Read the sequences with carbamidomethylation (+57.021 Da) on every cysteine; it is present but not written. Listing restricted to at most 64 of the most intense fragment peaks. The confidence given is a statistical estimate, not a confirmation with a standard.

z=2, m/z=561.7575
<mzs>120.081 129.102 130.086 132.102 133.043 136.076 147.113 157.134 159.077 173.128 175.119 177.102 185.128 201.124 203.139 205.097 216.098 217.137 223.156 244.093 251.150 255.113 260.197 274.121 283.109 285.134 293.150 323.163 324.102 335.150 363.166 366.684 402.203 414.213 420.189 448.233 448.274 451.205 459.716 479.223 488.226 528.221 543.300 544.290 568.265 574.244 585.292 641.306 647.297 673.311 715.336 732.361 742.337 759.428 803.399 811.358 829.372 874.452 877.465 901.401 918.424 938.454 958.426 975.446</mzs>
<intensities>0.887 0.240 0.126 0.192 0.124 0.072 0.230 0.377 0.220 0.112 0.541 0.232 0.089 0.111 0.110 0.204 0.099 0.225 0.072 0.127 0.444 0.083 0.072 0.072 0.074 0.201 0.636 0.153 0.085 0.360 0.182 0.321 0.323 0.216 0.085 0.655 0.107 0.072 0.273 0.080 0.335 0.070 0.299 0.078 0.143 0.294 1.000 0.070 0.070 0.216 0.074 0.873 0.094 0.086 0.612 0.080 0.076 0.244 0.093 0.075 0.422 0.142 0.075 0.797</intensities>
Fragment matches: imm F = 120.081, imm C(cam) = 133.043, y1 = 175.119, a2 = 177.102, b2 = 205.097, internal-HL-CO = 223.156, internal-GN[+0.9840]A = 244.093, internal-HL = 251.150, internal-LC = 274.121, internal-FH = 285.134, y4++ = 293.150, y2 = 335.150, y5++ = 366.684, y6++ = 402.203, y3 = 448.233, y7-NH3++ = 451.205, y7++ = 459.716, y8++ = 488.226, y4-NH3 = 568.265, y4 = 585.292, y5-NH3 = 715.336, y5 = 732.361, y6 = 803.399, y7-NH3 = 901.401, y7 = 918.424, y8-NH3 = 958.426, y8 = 975.446
Putative IDs:
1) FGN[+0.9840]AFHLCR (good, 90%)
Molecular formula: C50H71N15O13S; Calculated monoisotopic mass: 1121.5076 Da; Bond coverage: 8 of 8; Protein match: Pre-mRNA-processing-splicing factor 8 (PRPF8, Q6P2Q9); Residues: 540-548; Protein's organism: Homo sapiens; Observed mass: 1121.500 Da

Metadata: Derived from Homo sapiens. Sample conditions: clinical group: histologically normal; time: adult; material: CD4+ T cells; extract: basic reversed-phase peptide fractionation; method: basic reversed-phase fractionation, LTQ Orbitrap Elite; fraction: 23. Enzyme: trypsin. Precursor fragmentation: HCD.